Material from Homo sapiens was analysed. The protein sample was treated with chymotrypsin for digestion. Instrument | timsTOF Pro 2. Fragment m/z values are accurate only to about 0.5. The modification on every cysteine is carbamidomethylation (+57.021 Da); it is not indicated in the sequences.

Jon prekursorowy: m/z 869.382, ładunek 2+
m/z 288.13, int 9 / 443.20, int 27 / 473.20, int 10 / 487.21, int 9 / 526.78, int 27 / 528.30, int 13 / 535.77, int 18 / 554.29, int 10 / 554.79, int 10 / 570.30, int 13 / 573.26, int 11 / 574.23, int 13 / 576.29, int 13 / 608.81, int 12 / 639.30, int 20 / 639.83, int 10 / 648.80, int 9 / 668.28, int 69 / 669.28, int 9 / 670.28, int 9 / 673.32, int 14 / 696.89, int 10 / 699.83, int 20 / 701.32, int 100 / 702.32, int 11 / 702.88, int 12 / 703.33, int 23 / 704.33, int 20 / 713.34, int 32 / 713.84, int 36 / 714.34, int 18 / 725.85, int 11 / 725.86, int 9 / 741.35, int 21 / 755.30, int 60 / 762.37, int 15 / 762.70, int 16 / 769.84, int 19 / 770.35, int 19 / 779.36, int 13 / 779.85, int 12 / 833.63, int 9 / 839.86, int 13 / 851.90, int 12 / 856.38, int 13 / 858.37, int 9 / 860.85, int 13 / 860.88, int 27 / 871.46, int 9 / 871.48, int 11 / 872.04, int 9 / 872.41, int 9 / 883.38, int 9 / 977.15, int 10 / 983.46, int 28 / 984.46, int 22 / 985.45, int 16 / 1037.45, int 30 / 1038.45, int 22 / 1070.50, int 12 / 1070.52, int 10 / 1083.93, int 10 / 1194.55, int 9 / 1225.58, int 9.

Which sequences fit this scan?
[+42.0106]-MNREGAPGKSPEEMY
Conf.: firm
Other possibilities: -

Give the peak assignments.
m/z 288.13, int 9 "b2" / 443.20, int 27 "?" / 473.20, int 10 "?" / 487.21, int 9 "?" / 526.78, int 27 "?" / 528.30, int 13 "?" / 535.77, int 18 "?" / 554.29, int 10 "?" / 554.79, int 10 "y10(2+)" / 570.30, int 13 "?" / 573.26, int 11 "b4" / 574.23, int 13 "?" / 576.29, int 13 "?" / 608.81, int 12 "?" / 639.30, int 20 "?" / 639.83, int 10 "?" / 648.80, int 9 "?" / 668.28, int 69 "y5" / 669.28, int 9 "y5 isotope" / 670.28, int 9 "?" / 673.32, int 14 "a6" / 696.89, int 10 "?" / 699.83, int 20 "?" / 701.32, int 100 "b6" / 702.32, int 11 "b6 isotope" / 702.88, int 12 "?" / 703.33, int 23 "?" / 704.33, int 20 "?" / 713.34, int 32 "b13(2+)" / 713.84, int 36 "?" / 714.34, int 18 "?" / 725.85, int 11 "y13(2+)" / 725.86, int 9 "?" / 741.35, int 21 "?" / 755.30, int 60 "y6" / 762.37, int 15 "?" / 762.70, int 16 "?" / 769.84, int 19 "?" / 770.35, int 19 "?" / 779.36, int 13 "?" / 779.85, int 12 "?" / 833.63, int 9 "?" / 839.86, int 13 "?" / 851.90, int 12 "?" / 856.38, int 13 "?" / 858.37, int 9 "?" / 860.85, int 13 "?" / 860.88, int 27 "?" / 871.46, int 9 "?" / 871.48, int 11 "?" / 872.04, int 9 "?" / 872.41, int 9 "?" / 883.38, int 9 "y7" / 977.15, int 10 "?" / 983.46, int 28 "b9" / 984.46, int 22 "b9 isotope" / 985.45, int 16 "?" / 1037.45, int 30 "y9" / 1038.45, int 22 "y9 isotope" / 1070.50, int 12 "b10" / 1070.52, int 10 "?" / 1083.93, int 10 "?" / 1194.55, int 9 "?" / 1225.58, int 9 "?".

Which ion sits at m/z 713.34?
The ion observed at m/z 713.34 is b13(2+). It represents the first 13 residues (MNREGAPGKSPEE), charge 2+.

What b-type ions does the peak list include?
b2, b4, b6, b9, b10 and b13.

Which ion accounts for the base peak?
The peak at m/z 701.32 belongs to b6, i.e. the first 6 residues (MNREGA), charge 1+.